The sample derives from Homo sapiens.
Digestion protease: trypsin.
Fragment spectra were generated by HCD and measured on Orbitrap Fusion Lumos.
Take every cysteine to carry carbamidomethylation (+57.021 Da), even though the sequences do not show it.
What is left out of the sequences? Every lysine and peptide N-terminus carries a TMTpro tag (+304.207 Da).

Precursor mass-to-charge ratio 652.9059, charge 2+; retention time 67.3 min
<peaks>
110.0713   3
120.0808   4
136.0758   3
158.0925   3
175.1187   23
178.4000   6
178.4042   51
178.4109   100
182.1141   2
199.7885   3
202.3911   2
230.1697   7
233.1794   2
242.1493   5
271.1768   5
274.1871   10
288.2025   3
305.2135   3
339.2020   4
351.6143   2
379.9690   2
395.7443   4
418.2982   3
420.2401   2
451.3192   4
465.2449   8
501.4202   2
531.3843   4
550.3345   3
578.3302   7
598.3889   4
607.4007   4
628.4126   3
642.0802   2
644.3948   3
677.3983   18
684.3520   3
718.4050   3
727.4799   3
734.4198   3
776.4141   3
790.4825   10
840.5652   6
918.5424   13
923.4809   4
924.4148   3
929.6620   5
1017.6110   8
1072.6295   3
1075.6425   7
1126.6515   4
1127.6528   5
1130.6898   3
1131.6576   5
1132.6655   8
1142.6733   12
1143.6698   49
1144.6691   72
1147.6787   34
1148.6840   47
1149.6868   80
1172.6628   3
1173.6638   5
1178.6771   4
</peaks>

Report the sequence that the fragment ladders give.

Precursor: m/z 652.9059; charge: 2+; neutral mass: 1303.797 Da.

The y series is read from the C-terminus and starts from water plus a proton (19.018):
y1 175.1187: +156.1009 = R
y2 288.2025: +113.0838 = L/I
y ion 628.4126: +340.2101 = a gap of unknown composition
y ion 727.4799: +99.0673 = V
y ion 840.5652: +113.0853 = L/I
From the last y ion up to MH+: 464.24 = C(+57.02) with the terminal +304.21

b series | from N-terminus | start H+ (1.007):
b1 465.2449: +464.2376 = C(+57.02) with the terminal +304.21
b2 578.3302: +113.0853 = L/I
b3 677.3983: +99.0681 = V
b4 790.4825: +113.0842 = L/I
b5 918.5424: +128.0599 = Q
b6 1017.6110: +99.0686 = V
b7 1130.6898: +113.0788 = L/I
What remains between the final b ion and the whole peptide (MH+, less water)? 156.10 = R

The spectrum is assigned to CIVLQVLR, calculated mass 1303.797 Da. The ladders do not distinguish L from I.

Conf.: secure, 99%
Matched peaks: [(175.1187, "y1"), (288.2025, "y2"), (628.4126, "y5"), (727.4799, "y6"), (840.5652, "y7"), (465.2449, "b1"), (578.3302, "b2"), (677.3983, "b3"), (790.4825, "b4"), (918.5424, "b5"), (1017.6110, "b6"), (1130.6898, "b7"), (158.0925, "y1-NH3"), (271.1768, "y2-NH3"), (550.3345, "a2"), (644.3948, "precursor-NH3++"), (305.2135, "tag ion")]